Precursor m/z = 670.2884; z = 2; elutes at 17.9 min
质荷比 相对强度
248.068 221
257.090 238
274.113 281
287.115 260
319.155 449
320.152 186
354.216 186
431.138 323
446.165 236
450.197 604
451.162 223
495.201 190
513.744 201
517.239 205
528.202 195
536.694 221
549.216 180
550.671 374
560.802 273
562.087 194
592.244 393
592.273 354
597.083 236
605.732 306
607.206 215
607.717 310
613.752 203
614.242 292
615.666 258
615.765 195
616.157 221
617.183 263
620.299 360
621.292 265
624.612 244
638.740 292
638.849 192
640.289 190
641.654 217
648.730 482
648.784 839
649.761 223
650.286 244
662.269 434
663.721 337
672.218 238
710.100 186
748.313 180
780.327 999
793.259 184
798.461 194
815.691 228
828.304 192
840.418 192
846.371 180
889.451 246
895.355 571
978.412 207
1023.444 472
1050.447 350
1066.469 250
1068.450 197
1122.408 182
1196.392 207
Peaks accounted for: 319.155: y3 | 450.197: y4 | 620.299: y6 | 780.327: y7 | 895.355: y8 | 1066.469: y9 | 613.752: y10++
Candidate peptides:
1) LC[+57.0215]K[+43.0058]DC[+57.0215]GIMDGK (confidence 90%)
PTMs: carbamidomethylation on C2, carbamylation on K3 and carbamidomethylation on C5
Molecular formula: C52H90N16O19S3
Share of listed intensity explained: 19%
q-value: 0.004
Neutral mass: 1338.562 Da

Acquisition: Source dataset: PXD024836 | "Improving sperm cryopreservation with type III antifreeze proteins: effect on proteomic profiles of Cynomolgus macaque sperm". Washed sperm were sonicated in lysis buffer, and protein was quantified by BCA and digested with trypsin. Peptides were separated on a 25 cm C18 column with a nanoElute UHPLC and analysed label-free on a timsTOF Pro in PASEF mode. Recorded for this sample: organism: Macaca fascicularis; material: sperm. The protein sample was treated with trypsin for digestion. The measurements were made on timsTOF Pro.